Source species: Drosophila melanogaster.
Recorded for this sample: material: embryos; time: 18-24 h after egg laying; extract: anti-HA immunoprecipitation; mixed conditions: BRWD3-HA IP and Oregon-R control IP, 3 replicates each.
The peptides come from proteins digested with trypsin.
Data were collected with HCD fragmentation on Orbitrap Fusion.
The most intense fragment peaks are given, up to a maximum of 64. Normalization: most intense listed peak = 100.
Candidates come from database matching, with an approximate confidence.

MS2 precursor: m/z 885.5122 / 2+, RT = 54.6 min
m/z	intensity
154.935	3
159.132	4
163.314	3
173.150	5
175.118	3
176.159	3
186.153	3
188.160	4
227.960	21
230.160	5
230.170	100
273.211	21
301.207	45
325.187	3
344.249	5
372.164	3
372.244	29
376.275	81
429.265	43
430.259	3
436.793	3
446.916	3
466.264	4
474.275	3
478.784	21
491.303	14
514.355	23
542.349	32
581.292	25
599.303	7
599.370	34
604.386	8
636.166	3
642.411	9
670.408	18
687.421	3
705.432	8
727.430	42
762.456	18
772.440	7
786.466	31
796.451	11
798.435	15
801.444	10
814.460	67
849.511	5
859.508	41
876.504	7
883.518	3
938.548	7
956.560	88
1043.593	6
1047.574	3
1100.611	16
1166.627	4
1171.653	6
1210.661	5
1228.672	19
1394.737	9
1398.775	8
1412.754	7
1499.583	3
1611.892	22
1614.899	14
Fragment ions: 376.28 y1 +K(tmt); 491.30 y2 +D; 604.39 y3 +L; 705.43 y4 +T; 762.46 y5 +G; 859.51 y6 +P; 956.56 y7 +P; 478.78 y7++; 1043.59 y8 +S; 1100.61 y9 +G; 1171.65 y10 +A; 1228.67 y11 +G; 1398.78 y13 +GL; 301.21 b1 +(tmt)-A; 372.24 b2 +A; 429.27 b3 +G; 542.35 b4 +L; 599.37 b5 +G; 670.41 b6 +A; 727.43 b7 +G; 814.46 b8 +S; 1166.63 b12; 1394.74 b14 +LD; 474.28 y2-NH3; 687.42 y4-H2O; 938.55 y7-H2O; 1210.66 y11-H2O; 796.45 b8-H2O; 1047.57 b11-H2O; 273.21 a1; 344.25 a2; 514.36 a4; 642.41 a6; 786.47 a8; 876.50 precursor-H2O++; 466.26 internal PPGTL; 581.29 internal PPGTLD; 230.17 whole tag
Interpretation: (tmt)-AAGLGAGSPPGTLDK(tmt)
How sure: 99%
Runners-up: nothing close
Modifications: a TMT 6/10/11-plex tag on the N-terminus and a TMT 6/10/11-plex tag on K15 | Monoisotopic mass: 1769.0089 Da | Explained intensity: 85% | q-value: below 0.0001 | Measured neutral mass: 1769.010 Da | Order not shown by the fragments: none